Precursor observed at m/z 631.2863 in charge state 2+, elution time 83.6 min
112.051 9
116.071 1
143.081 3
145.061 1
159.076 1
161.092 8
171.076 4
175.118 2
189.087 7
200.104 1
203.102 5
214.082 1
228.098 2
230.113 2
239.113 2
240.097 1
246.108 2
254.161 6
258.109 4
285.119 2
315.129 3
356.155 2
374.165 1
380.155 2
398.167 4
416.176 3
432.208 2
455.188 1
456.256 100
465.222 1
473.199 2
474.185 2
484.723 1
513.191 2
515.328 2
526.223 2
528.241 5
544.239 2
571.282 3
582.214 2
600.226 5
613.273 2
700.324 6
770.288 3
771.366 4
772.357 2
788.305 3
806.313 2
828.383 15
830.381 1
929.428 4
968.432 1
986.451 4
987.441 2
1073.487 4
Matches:
- TSSGTGAEDPRPS, probability 99%
Mods: none
Explained intensity: 78%
Bonds covered: 9 of 12
Source protein: Insulin receptor (INSR, P06213)
Protein positions: 746-758
Order taken from the database: T1-S2, P10-R11, P12-S13
Fragment assignments: 145.061: internal SG | 159.076: internal GT | 161.092: a2+ | 171.076: b2-H2O+ | 189.087: b2+ | 203.102: y2+ | 228.098: internal SGT-H2O | 230.113: internal TGA | 246.108: internal SGT | 254.161: internal PR | 258.109: b3-H2O+ | 315.129: b4-H2O+ | 416.176: b5-H2O+ | 456.256: y4+ | 465.222: y9++ | 473.199: b6-H2O+ | 484.723: y10-H2O++ | 528.241: y11-H2O++ | 544.239: b7-H2O+ | 571.282: y5+ | 700.324: y6+ | 771.366: y7+ | 788.305: b9-H2O+ | 806.313: b9+ | 828.383: y8+ | 929.428: y9+ | 968.432: y10-H2O+ | 986.451: y10+ | 1073.487: y11+

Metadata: Sample organism: Homo sapiens. Recorded for this sample: extract: multidrug inhibitor bead kinase enrichment; method: 2 m monolithic silica-C18 column, Q Exactive. Fragmentation = HCD.